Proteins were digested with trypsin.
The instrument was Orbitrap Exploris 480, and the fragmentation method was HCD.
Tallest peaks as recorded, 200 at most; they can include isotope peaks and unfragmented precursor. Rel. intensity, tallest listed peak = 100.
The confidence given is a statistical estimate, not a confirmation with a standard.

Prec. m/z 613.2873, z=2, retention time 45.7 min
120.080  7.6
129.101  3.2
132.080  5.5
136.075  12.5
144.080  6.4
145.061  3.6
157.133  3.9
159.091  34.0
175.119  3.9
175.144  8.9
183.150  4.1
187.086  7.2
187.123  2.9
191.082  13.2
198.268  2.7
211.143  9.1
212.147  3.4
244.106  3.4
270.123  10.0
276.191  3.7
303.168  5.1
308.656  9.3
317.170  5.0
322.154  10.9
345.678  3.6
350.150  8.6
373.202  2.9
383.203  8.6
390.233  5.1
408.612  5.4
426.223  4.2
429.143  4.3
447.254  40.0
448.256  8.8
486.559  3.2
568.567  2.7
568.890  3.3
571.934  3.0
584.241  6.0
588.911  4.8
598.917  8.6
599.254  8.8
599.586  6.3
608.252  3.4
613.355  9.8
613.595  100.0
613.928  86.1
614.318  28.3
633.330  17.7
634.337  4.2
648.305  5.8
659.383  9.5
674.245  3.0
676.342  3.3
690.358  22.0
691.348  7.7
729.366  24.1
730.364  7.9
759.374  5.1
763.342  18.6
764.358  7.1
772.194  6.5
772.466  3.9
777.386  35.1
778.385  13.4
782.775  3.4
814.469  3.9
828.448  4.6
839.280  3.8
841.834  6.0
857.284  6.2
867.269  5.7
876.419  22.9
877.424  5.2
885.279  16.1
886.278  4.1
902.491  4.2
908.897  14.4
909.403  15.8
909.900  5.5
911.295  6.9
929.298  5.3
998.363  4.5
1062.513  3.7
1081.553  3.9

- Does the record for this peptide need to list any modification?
  Yes, specifically carbamidomethylation on C6.

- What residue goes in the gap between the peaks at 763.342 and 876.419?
  That is a gap of 113.077, so it matches leucine or isoleucine (L/I) (residue mass 113.084).

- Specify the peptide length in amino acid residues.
  Peptide length = 9 residues.

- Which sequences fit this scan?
  YWIDLC(+57.02)EAR
Confidence in the match: very high, 99%

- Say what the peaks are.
  136.075 (Imm-Y), 159.091 (Imm-W), 175.119 (y1), 322.154 (a2), 350.150 (b2), 648.305 (y5), 691.348 (b5), 763.342 (y6), 876.419 (y7), 877.424 (y7 iso1), 1062.513 (y8)

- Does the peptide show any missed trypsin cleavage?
  Missed sites: 0.

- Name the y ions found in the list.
  y1, y5, y6, y7 and y8.

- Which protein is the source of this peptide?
  Large ribosomal subunit protein uL4m (mrpl-4, O17005), residues 190 to 198.

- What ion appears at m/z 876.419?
  m/z 876.419, ion y7, the last 7 residues (IDLCEAR), charge 1+.